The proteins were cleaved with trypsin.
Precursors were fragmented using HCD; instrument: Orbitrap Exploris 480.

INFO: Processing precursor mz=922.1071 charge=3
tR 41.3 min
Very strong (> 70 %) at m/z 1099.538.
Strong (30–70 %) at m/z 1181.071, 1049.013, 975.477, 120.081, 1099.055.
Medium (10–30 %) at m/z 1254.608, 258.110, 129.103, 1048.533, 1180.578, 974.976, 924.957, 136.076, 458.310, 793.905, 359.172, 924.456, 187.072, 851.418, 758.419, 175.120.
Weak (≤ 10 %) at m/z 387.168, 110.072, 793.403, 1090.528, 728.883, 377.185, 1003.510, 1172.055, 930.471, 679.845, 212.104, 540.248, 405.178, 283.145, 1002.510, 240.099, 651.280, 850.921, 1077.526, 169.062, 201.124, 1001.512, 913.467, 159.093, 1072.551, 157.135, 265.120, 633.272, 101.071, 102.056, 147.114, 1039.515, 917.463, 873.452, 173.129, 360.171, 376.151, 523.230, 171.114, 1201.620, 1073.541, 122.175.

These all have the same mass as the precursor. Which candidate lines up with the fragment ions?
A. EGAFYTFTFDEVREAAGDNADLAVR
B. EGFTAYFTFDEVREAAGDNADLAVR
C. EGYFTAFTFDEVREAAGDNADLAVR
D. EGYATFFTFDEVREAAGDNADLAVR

A

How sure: confident, 99%
Annotation:
a1: 102.056
imm. F: 120.081
imm. Y: 136.076
b2-H2O: 169.062
y1: 175.120
b2: 187.072
b3-H2O: 240.099
b3: 258.110
a4: 377.185
b4-H2O: 387.168
b4: 405.178
y4: 458.310
b6-H2O: 651.280
y14++: 728.883
y7: 758.419
y15++: 793.403
y15++ iso1: 793.905
y16++: 850.921
y8: 873.452
y17++: 924.456
y17++ iso1: 924.957
y9: 930.471
y18++: 974.976
y10: 1001.512
y10 iso1: 1002.510
y19-H2O++: 1039.515
y11: 1072.551
y20-NH3++: 1090.528
y21-NH3++: 1172.055
y21++: 1180.578